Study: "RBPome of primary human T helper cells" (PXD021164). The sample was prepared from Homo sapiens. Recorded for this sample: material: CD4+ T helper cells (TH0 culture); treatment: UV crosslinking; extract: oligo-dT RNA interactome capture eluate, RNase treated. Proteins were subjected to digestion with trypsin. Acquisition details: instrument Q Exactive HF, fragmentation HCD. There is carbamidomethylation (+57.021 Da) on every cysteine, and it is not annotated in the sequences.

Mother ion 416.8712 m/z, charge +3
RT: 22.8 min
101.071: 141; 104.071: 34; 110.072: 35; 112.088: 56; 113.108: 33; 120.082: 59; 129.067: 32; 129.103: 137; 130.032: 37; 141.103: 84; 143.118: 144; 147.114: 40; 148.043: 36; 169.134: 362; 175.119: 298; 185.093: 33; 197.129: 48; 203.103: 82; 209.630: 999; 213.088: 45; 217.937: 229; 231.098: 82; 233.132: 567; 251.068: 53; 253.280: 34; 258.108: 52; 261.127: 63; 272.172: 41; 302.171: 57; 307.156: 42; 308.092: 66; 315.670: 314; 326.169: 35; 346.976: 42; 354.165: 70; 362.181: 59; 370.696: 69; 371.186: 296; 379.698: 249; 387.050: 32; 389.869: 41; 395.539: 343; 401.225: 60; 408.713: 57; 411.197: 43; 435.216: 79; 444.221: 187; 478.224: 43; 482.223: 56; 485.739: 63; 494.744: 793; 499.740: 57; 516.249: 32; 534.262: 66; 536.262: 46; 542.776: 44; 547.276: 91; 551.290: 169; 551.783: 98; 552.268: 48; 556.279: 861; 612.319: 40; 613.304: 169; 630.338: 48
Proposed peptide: M(ox)ITEQPDSRR (confident)
Mods: oxidation on M1
Chemical formula: C49H85N17O19S
Calculated monoisotopic mass: 1247.5928 Da
Error: -0.9 ppm
Cleavages seen: 7 of 9
Protein: Isoform 2 of Nucleolysin TIAR (TIAL1, Q01085-2)
Location: 40-49
Taxon: Homo sapiens
Stretches of unproven order: P6-D7, S8-R9
Marked peaks: imm. Q (101.071), imm. R-NH3 (112.088), y_1 (175.119), internal PD-CO (185.093), b_2-CH4SO (197.129), internal TE-CO (203.103), y_3++ (209.630), internal PD (213.088), internal TE (231.098), a_2 (233.132), internal EQ (258.108), b_2 (261.127), y_5-NH3++ (307.156), y_5++ (315.670), y_6-H2O++ (370.696), y_6-NH3++ (371.186), y_6++ (379.698), parent-CH4SO+++ (395.539), y_3-NH3 (401.225), parent-NH3+++ (411.197), y_7-H2O++ (435.216), y_7++ (444.221), y_8-H2O++ (485.739), y_8++ (494.744), y_4-NH3 (516.249), y_9-NH3++ (542.776), y_9++ (551.290), y_5-H2O (612.319), y_5-NH3 (613.304), y_5 (630.338)